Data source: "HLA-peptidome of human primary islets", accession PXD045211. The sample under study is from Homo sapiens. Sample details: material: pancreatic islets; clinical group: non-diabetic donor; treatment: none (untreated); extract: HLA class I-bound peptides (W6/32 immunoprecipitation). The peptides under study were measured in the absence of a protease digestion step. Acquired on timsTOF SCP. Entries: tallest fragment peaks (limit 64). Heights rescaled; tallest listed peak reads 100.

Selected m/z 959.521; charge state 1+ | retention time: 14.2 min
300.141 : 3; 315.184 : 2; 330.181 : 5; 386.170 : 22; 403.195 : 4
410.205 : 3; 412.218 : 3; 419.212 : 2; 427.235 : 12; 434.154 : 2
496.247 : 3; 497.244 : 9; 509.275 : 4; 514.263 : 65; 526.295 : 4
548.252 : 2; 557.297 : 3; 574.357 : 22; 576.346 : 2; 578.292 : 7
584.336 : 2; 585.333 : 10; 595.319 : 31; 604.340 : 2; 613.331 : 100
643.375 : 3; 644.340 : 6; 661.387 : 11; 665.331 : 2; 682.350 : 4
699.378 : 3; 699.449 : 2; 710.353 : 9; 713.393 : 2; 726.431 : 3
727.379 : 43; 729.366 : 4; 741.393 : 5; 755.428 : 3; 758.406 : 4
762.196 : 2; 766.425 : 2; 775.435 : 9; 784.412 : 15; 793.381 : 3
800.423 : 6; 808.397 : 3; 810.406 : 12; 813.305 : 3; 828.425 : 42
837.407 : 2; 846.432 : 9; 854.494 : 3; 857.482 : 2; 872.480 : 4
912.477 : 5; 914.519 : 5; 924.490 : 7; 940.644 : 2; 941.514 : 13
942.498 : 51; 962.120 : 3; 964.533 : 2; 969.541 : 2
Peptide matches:
  SPNSKVNTL, 99%
PTMs: none; Chemical formula: C40H70N12O15; Cleavages seen: 8 of 8; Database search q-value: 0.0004; Residues the ladder does not order: none
Fragment assignments: 330.181 internal NSK, 386.170 b4, 427.235 internal PNSK, 496.247 b5-H2O, 497.244 b5-NH3, 514.263 b5, 526.295 internal PNSKV, 574.357 y5, 585.333 a6, 595.319 b6-H2O, 613.331 b6, 643.375 y6-H2O, 661.387 y6, 699.378 a7, 710.353 b7-NH3, 727.379 b7, 758.406 y7-NH3, 775.435 y7, 800.423 a8, 810.406 b8-H2O, 828.425 b8, 872.480 y8, 941.514 p-H2O, 942.498 p-NH3